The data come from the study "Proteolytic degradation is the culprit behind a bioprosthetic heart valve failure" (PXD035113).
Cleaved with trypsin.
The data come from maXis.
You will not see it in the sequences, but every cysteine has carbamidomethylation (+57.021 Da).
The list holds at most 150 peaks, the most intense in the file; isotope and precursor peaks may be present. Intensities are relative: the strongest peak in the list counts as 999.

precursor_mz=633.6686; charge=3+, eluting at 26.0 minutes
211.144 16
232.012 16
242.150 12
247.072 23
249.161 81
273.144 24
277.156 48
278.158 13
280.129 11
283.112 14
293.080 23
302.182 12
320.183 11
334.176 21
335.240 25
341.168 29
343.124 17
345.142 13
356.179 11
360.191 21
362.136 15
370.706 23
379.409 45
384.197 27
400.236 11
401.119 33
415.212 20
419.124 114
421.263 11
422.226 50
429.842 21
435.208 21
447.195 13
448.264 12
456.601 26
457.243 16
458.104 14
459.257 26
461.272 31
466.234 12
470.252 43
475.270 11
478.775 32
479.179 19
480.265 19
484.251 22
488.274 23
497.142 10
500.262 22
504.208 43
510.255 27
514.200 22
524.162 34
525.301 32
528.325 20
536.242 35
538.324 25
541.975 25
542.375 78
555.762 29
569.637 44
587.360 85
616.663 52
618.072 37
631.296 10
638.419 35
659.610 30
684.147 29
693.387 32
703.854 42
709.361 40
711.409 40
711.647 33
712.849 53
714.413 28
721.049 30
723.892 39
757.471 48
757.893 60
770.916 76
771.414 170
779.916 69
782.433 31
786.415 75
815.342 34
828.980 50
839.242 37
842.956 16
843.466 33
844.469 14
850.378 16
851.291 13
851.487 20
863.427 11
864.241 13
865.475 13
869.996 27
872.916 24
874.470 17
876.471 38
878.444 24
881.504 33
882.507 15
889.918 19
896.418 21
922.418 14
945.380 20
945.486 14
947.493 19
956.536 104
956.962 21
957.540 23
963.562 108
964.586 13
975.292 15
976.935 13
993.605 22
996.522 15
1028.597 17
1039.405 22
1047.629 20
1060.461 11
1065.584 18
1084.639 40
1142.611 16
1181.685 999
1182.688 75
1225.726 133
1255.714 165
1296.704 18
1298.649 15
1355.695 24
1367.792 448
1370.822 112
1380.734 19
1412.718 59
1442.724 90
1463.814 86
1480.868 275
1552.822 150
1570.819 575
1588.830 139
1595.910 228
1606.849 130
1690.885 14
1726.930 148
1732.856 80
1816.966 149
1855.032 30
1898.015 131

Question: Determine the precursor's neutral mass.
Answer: 1897.984 Da, obtained as 3 × (m/z − 1.00728).

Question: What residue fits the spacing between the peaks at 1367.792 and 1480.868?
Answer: They sit 113.076 apart, and that matches leucine or isoleucine (L/I) (residue mass 113.084).

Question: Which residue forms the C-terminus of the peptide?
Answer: Lysine (K)

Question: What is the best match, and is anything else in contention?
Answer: GDMDISVPKLEGDLKGPK
Posterior probability: 99%

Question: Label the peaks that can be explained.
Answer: 401.119: b4-H2O, 419.124: b4, 422.226: y8^2, 447.195: int(MDIS), 470.252: y9-NH3^2, 478.775: y9^2, 514.200: b5-H2O, 525.301: int(PKLEG), 542.375: y5, 714.413: y7, 843.466: y8, 844.469: y8 isotope, 956.536: y9, 957.540: y9 isotope, 1084.639: y10, 1181.685: y11, 1182.688: y11 isotope, 1367.792: y13, 1480.868: y14, 1595.910: y15, 1726.930: y16

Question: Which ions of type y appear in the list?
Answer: y5, y7, y8, y9, y10, y11, y13, y14, y15 and y16.

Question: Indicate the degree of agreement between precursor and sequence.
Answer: The error is +1.1 ppm relative to the theoretical m/z of 633.6679.

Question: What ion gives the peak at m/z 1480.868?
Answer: The identity of the m/z 1480.868 peak is y14: the last 14 residues (ISVPKLEGDLKGPK), charge 1+.

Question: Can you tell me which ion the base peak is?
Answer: m/z 1181.685 is labelled y11, which refers to the last 11 residues (PKLEGDLKGPK), charge 1+.